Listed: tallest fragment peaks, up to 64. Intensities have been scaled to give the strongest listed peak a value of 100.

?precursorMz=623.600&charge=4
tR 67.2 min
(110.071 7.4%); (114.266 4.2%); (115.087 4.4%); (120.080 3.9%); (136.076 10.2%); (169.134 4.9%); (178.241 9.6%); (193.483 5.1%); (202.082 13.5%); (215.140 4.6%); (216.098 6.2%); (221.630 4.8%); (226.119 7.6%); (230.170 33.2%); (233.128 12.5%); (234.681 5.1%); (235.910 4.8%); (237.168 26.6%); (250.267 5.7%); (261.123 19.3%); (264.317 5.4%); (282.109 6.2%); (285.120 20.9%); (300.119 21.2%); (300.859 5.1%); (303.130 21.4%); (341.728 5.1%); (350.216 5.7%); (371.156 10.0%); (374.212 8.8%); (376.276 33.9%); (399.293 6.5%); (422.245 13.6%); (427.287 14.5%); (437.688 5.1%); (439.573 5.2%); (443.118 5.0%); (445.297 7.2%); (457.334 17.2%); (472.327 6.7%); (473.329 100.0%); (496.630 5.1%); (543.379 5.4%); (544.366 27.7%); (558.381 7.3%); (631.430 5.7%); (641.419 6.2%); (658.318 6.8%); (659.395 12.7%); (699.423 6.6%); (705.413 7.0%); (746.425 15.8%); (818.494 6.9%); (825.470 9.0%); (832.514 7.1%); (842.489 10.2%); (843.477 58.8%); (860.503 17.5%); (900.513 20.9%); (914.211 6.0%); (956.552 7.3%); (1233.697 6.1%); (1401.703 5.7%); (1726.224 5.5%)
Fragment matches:
136.076 imm(Y)
202.082 b(2)
215.140 int. TI
216.098 int. NT
230.170 whole tag
233.128 int. PY-CO
237.168 y(2)^2
261.123 int. PY
282.109 int. PSD-H2O
285.120 b(3)-H2O
300.119 int. PSD
303.130 b(3)
371.156 int. PSDA
376.276 y(1)
422.245 y(6)^2
427.287 int. SK[TMT6plex]-H2O
445.297 int. SK[TMT6plex]
473.329 y(2)
544.366 y(3)
558.381 int. ISK[TMT6plex]
659.395 y(4)
705.413 int. SK[TMT6plex]PY
746.425 y(5)
825.470 y(6)-H2O
832.514 a(6)
842.489 b(6)-H2O
843.477 y(6)
860.503 b(6)
1233.697 b(9)
Peptide matches:
#1 SNTISK[TMT6plex]PYISNTLPSDAPK[TMT6plex] (99%)
Modifications: a TMT 6/10/11-plex tag on K6 and a TMT 6/10/11-plex tag on K19
Intensity explained: 71%
Backbone bonds with an ion: 10 of 18
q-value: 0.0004
Protein match: Cordon-bleu ubiquitin-like domain-containing protein (COBLL1, A0ABI7ZK83)
Protein positions: 362-380
Taxon: Felis catus
Residues whose order the peaks leave open: S1-N2, I4-K6, P7-I9, S10-L13

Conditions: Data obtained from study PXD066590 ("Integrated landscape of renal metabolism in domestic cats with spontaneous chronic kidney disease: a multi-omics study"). The sample was taken from Felis catus. Recorded for this sample: material: kidney medulla. Protease used: trypsin. Data acquired on Orbitrap Fusion Lumos.